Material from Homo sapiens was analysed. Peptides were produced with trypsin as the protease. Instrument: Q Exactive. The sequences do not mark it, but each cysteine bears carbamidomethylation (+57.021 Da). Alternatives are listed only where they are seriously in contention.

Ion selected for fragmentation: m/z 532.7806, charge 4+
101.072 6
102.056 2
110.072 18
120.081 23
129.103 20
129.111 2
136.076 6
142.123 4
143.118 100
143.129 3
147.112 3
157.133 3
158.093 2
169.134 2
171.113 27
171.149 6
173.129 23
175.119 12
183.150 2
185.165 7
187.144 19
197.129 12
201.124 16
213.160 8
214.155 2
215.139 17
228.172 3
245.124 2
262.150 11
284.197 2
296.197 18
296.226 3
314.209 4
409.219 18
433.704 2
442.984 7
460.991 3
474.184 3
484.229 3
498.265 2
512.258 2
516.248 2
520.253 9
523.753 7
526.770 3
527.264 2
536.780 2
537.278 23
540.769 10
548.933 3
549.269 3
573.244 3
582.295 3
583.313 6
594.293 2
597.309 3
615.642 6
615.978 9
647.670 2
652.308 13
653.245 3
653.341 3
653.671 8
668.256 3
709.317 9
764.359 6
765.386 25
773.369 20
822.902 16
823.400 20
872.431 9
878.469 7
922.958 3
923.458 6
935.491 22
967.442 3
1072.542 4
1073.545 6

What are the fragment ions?
immonium Q at 101.072; immonium H at 110.072; immonium F at 120.081; a2 at 143.118; y1-NH3 at 158.093; b2 at 171.113; internal-TV-CO at 173.129; y1 at 175.119; internal-VL-CO at 185.165; internal-LT-CO at 187.144; internal-LT-H2O at 197.129; internal-TV at 201.124; internal-VL at 213.160; internal-LT at 215.139; internal-VK at 228.172; y2-NH3 at 245.124; y2 at 262.150; b3 at 284.197; internal-VLT-H2O at 296.197; internal-VLT at 314.209; y3 at 409.219; internal-KDDD at 474.184; y4-NH3 at 520.253; y9++ at 536.780; y4 at 537.278; y14+++ at 548.933; y14+++ isotope at 549.269; y10++ at 594.293; b11++ at 597.309; y16+++ at 615.642; y16+++ isotope at 615.978; y5 at 652.308; y17+++ at 653.341; y12++ at 709.317; y13-H2O++ at 764.359; y6 at 765.386; y13++ at 773.369; y14++ at 822.902; y14++ isotope at 823.400; y15++ at 872.431; y7 at 878.469; y16++ at 922.958; y16++ isotope at 923.458; y8 at 935.491; y9 at 1072.542

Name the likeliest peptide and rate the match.
AVLTVVKDDDHGILDQFSR - firm, 99%

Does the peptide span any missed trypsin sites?
Cleavage was missed after K7, for a total of 1.

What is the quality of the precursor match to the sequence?
The error is -1.3 ppm, given a calculated m/z of 532.7813.